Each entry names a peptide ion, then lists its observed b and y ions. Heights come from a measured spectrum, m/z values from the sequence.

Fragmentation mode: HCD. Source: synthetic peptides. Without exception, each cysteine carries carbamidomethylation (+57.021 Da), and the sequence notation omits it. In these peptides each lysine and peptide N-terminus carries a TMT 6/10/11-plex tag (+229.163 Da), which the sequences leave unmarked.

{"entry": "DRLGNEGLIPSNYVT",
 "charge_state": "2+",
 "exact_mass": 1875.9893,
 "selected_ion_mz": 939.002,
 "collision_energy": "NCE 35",
 "ms2": [[120.0655, 2, "y1+"], [219.1339, 5, "y2+"], [345.1971, 8, "b1+"], [486.2590, 17, "b7++"], [501.2982, 5, "b2+"], [542.8011, 66, "b8++"], [599.3431, 86, "b9++"], [614.3823, 1, "b3+"], [647.8694, 10, "b10++"], [671.4038, 2, "b4+"], [680.3250, 13, "y6+"], [691.3855, 22, "b11++"], [748.4069, 100, "b12++"], [785.4467, 4, "b5+"], [793.4091, 2, "y7+"], [829.9386, 47, "b13++"], [879.4728, 11, "b14++"], [914.4893, 12, "b6+"], [971.5108, 11, "b7+"], [1084.5948, 51, "b8+"], [1197.6790, 92, "b9+"], [1381.7637, 4, "b11+"], [1495.8066, 13, "b12+"], [1532.8068, 2, "y14+"], [1658.8700, 3, "b13+"]]}

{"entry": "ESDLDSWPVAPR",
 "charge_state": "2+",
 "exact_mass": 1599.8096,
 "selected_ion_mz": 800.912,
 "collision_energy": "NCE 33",
 "ms2": [[175.1190, 13, "y1+"], [272.1717, 27, "y2+"], [343.2088, 13, "y3+"], [359.2128, 34, "b1+"], [442.2773, 2, "y4+"], [446.2448, 9, "b2+"], [539.3300, 32, "y5+"], [561.2718, 67, "b3+"], [674.3558, 10, "b4+"], [725.4093, 9, "y6+"], [789.3828, 99, "b5+"], [812.4413, 100, "y7+"], [876.4148, 34, "b6+"], [927.4683, 9, "y8+"], [1040.5524, 26, "y9+"], [1062.4941, 26, "b7+"], [1155.5793, 4, "y10+"], [1159.5469, 2, "b8+"], [1242.6113, 12, "y11+"], [1258.6154, 7, "b9+"], [1329.6525, 7, "b10+"], [1426.7052, 2, "b11+"]]}

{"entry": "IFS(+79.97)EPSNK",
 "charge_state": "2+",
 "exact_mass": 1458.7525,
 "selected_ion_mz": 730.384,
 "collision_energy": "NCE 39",
 "ms2": [[337.7054, 3, "y4++"], [343.2543, 100, "b1+"], [376.2757, 27, "y1+"], [490.3227, 34, "b2+"], [577.3507, 11, "y3+"], [674.4034, 60, "y4+"], [803.4460, 6, "y5+"]]}

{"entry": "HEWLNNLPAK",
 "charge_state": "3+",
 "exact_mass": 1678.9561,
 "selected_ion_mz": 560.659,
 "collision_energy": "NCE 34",
 "ms2": [[272.6864, 19, "y3++"], [341.6791, 11, "b3++"], [367.2291, 4, "b1+"], [376.2757, 16, "y1+"], [398.2212, 11, "b4++"], [447.3128, 16, "y2+"], [455.2426, 28, "b5++"], [496.2717, 12, "b2+"], [512.2641, 31, "b6++"], [544.3656, 100, "y3+"], [568.8062, 10, "b7++"], [657.4497, 2, "y4+"], [682.3510, 14, "b3+"], [771.4926, 1, "y5+"], [795.4351, 10, "b4+"], [909.4780, 6, "b5+"], [1023.5209, 8, "b6+"], [1136.6050, 2, "b7+"]]}

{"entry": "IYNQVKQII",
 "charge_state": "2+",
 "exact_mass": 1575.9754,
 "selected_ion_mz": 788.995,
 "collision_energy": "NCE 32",
 "ms2": [[343.2543, 49, "b1+"], [506.3176, 17, "b2+"], [602.8763, 40, "b6++"], [620.3605, 9, "b3+"], [666.9056, 99, "b7++"], [723.4477, 100, "b8++"], [730.5024, 21, "y4+"], [748.4191, 15, "b4+"], [829.5709, 9, "y5+"], [847.4875, 16, "b5+"], [957.6295, 6, "y6+"], [1071.6724, 13, "y7+"], [1204.7454, 2, "b6+"], [1234.7357, 26, "y8+"]]}

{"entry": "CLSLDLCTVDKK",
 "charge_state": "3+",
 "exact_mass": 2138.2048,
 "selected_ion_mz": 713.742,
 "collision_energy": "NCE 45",
 "ms2": [[367.2704, 27, "y2++"], [376.2757, 54, "y1+"], [390.2009, 83, "b1+"], [503.2849, 33, "b2+"], [524.8420, 2, "y5++"], [590.3170, 45, "b3+"], [604.8573, 3, "y6++"], [661.3994, 5, "y7++"], [703.4010, 17, "b4+"], [733.5336, 21, "y2+"], [818.4280, 100, "b5+"], [848.5605, 10, "y3+"], [875.5129, 2, "y11++"], [931.5120, 14, "b6+"], [947.6290, 6, "y4+"], [1048.6766, 6, "y5+"], [1091.5427, 7, "b7+"], [1192.5903, 2, "b8+"], [1208.7073, 5, "y6+"], [1406.6857, 4, "b10+"]]}

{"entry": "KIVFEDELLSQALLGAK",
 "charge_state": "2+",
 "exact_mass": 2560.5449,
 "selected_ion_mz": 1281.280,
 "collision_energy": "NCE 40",
 "ms2": [[376.2757, 88, "y1+"], [447.3128, 19, "y2+"], [504.3343, 68, "y3+"], [587.4281, 100, "b1+"], [617.4184, 51, "y4+"], [700.5121, 52, "b2+"], [716.9262, 73, "b8++"], [730.5024, 16, "y5+"], [773.4683, 22, "b9++"], [799.5806, 43, "b3+"], [801.5396, 17, "y6+"], [816.9843, 10, "b10++"], [881.0135, 15, "b11++"], [946.6490, 16, "b4+"], [1016.6302, 16, "y8+"], [1075.6915, 22, "b5+"], [1190.7185, 60, "b6+"], [1319.7611, 47, "b7+"], [1432.8452, 21, "b8+"]]}